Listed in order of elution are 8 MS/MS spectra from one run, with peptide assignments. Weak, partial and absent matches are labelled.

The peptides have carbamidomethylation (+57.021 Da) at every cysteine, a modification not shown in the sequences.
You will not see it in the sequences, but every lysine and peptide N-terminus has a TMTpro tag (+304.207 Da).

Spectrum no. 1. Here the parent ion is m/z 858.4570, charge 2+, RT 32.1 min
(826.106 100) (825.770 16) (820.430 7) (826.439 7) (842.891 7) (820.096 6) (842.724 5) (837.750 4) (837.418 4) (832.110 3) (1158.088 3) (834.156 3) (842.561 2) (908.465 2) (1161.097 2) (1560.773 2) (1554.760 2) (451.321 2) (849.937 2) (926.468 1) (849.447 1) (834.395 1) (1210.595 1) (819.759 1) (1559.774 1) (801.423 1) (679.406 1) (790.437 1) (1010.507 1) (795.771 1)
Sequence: NSSLSDENNK
Probability: 90%
Not ruled out: n/a
Modified residues: only the fixed ones
Theoretical neutral mass: 1714.8983 Da
Bond coverage: 4 of 9
Annotated peaks:
y1: 451.321
y3: 679.406
y4-H2O: 790.437
precursor-H2O^2+: 849.447
precursor-NH3^2+: 849.937
b6: 908.465
y6: 1010.507

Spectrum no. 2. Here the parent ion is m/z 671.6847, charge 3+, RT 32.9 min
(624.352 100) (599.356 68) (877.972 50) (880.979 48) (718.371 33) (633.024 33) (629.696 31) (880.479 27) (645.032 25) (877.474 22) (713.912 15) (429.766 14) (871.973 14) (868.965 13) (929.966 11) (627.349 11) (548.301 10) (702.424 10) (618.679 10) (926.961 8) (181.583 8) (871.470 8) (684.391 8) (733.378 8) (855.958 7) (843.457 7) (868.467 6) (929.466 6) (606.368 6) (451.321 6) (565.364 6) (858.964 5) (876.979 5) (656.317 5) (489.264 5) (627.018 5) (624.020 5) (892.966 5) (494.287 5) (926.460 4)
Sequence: NETS(ph)PLERHNK
Probability: 95%
Not ruled out: n/a
Modified residues: phosphorylation on S4
Theoretical neutral mass: 2012.0337 Da
Bond coverage: 7 of 10
Annotated peaks:
y4^2+: 429.766
y1: 451.321
y5^2+: 494.287
b2: 548.301
y2: 565.364
y7^2+: 599.356
b8^2+: 656.317
y9-H3PO4^2+: 684.391
y3: 702.424
b4-H3PO4: 718.371
y9^2+: 733.378

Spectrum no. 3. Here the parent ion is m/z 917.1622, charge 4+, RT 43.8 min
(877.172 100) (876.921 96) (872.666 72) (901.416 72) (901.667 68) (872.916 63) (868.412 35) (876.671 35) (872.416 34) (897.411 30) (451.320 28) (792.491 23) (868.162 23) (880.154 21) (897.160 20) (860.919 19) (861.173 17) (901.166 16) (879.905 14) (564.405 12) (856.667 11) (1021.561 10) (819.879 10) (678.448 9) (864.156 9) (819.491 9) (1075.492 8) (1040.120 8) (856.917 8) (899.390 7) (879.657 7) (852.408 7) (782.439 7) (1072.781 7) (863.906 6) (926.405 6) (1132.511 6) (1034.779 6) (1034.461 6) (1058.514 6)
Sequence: YSNIM(ox)ENTNNHVNNNS(ph)NHM(ox)NDNNIK
Probability: 80%
Not ruled out: YSNIM(ox)ENT(ph)NNHVNNNSNHM(ox)NDNNIK (confidence 10%)
Positional isomers that this scan does not fully resolve.
Annotated peaks under the best match:
y1: 451.320
y2: 564.405
y3: 678.448
b4: 782.439
y4: 792.491
b11^2+: 819.879
y12-NH3^2+: 899.390
precursor-CH4SO^4+: 901.166
y6: 1021.561
b6: 1058.514

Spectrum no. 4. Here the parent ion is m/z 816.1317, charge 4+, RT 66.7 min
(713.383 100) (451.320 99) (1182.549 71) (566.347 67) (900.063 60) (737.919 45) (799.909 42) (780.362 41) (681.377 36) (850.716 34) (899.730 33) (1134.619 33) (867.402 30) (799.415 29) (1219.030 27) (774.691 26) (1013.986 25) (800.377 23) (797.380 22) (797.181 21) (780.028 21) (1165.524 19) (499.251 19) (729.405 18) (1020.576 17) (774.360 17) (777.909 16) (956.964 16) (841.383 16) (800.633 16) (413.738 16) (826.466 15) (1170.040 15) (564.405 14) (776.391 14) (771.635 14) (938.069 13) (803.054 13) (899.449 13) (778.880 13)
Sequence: ELHAS(ph)NISHM(ox)LNEDNSNEIM(ox)DK
Probability: 35%
Not ruled out: ELHASNIS(ph)HM(ox)LNEDNSNEIM(ox)DK (confidence 20%); ELHASNISHM(ox)LNEDNS(ph)NEIM(ox)DK (confidence 10%)
Positional isomers that this scan does not fully resolve.
Annotated peaks under the best match:
y4^2+: 413.738
y1: 451.320
y2: 566.347
y3: 713.383
y4: 826.466

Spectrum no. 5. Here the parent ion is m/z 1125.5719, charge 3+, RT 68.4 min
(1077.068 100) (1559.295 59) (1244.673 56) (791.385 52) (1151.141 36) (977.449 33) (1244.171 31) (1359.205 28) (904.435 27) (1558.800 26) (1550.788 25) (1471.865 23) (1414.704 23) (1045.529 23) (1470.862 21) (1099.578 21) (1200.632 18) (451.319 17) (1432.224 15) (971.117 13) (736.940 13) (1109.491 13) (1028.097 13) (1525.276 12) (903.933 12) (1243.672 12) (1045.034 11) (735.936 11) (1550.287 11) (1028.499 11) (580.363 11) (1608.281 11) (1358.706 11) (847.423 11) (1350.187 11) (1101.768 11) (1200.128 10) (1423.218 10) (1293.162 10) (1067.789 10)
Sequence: GAEGGDADNVRYS(ph)IDKTEEVEK
Probability: 90%
Not ruled out: n/a
Modified residues: phosphorylation on S13
Theoretical neutral mass: 3373.6860 Da
Bond coverage: 5 of 21
Annotated peaks:
y1: 451.319
y2: 580.363
y7^2+: 735.936
b6: 791.385
b15-H3PO4^2+: 903.933
b8: 977.449
y16-H3PO4^2+: 1243.672
y16-H3PO4^2+ isotope: 1244.171
y16-H3PO4^2+ 2nd isotope: 1244.673
y7: 1470.862
y7 isotope: 1471.865

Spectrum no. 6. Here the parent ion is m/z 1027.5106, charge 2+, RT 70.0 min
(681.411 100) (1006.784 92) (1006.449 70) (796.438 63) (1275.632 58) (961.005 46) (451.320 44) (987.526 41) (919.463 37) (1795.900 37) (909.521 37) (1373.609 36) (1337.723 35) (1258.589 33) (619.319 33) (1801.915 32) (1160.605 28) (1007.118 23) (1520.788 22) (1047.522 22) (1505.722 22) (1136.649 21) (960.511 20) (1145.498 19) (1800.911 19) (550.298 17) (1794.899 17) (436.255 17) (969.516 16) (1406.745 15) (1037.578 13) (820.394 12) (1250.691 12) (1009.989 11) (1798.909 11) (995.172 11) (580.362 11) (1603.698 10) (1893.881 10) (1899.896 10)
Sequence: MNS(ph)SNVQIDTEK
Probability: 95%
Not ruled out: n/a
Modified residues: phosphorylation on S3
Theoretical neutral mass: 2053.0048 Da
Bond coverage: 11 of 11
Annotated peaks:
b1: 436.255
y1: 451.320
b2: 550.298
y2: 580.362
b3-H3PO4: 619.319
y3: 681.411
y4: 796.438
b5-H3PO4: 820.394
y5: 909.521
b6-H3PO4: 919.463
y6: 1037.578
b7-H3PO4: 1047.522
y7: 1136.649
b7: 1145.498
b8-H3PO4: 1160.605
y8: 1250.691
b8: 1258.589
b9-H3PO4: 1275.632
y9: 1337.723
b9: 1373.609
y10-H3PO4: 1406.745
b11-H3PO4: 1505.722
y11-H3PO4: 1520.788
b11: 1603.698

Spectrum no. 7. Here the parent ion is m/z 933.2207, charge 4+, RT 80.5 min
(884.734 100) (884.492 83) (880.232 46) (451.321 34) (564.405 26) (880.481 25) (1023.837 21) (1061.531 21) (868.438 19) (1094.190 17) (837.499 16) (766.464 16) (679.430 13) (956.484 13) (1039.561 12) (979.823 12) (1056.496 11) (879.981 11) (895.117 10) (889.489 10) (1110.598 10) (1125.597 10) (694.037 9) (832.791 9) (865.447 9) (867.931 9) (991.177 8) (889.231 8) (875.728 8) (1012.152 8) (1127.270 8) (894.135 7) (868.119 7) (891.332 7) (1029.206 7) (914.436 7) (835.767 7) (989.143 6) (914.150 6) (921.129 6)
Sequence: SVENKS(ph)EKS(ph)DNESIASDASDIK
Probability: 15%
Not ruled out: S(ph)VENKSEKS(ph)DNESIASDASDIK (confidence 15%); SVENKSEKS(ph)DNES(ph)IASDASDIK (confidence 15%); S(ph)VENKS(ph)EKSDNESIASDASDIK (confidence 15%)
Positional isomers that this scan does not fully resolve.
Annotated peaks under the best match:
y1: 451.321
y2: 564.405
y3: 679.430
y4: 766.464
y5: 837.499
y7: 1039.561
y8: 1110.598

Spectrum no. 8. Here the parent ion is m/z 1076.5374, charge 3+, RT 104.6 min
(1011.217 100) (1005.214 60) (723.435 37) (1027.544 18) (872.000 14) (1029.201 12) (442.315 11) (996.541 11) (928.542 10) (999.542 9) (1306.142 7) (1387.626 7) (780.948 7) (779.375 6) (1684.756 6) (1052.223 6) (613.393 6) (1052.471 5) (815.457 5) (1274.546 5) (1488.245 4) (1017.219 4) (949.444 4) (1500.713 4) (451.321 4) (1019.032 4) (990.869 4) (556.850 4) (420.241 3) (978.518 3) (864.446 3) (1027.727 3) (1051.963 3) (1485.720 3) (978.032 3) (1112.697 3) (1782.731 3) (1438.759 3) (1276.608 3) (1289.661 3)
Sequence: DTEETS(ph)NIILS(ph)DGYINDKK
Probability: 70%
Not ruled out: DTEET(ph)SNIILS(ph)DGYINDKK (confidence 25%)
Positional isomers that this scan does not fully resolve.
Annotated peaks under the best match:
b1: 420.241
y2^2+: 442.315
y1: 451.321
y4^2+: 556.850
y5^2+: 613.393
y7^2+: 723.435
b4: 779.375
y8^2+: 780.948
y9-H3PO4^2+: 815.457
y9^2+: 864.446
y10-H3PO4^2+: 872.000
y11-H3PO4^2+: 928.542
b6-H3PO4: 949.444
y4: 1112.697
b8: 1274.546
b9: 1387.626
b10: 1500.713
b12-H3PO4: 1684.756
b12: 1782.731

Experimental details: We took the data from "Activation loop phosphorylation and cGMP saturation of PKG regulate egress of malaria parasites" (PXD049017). Organism: Plasmodium falciparum 3D7. Experimental condition: strain: 3D7; material: schizonts; treatment: compound 2 for 2 h then washout for 15 min; extract: phosphopeptides (SMOAC TiO2 and Fe-NTA), high pH reversed-phase fraction; tmt mix: PKG-GFP control, pkg T695A and pkg T695E lines (rapamycin treated), 3 biological x 2 technical replicates; fraction: 4. The digesting enzyme was trypsin. Mass spectrometer Orbitrap Eclipse, fragmentation CID.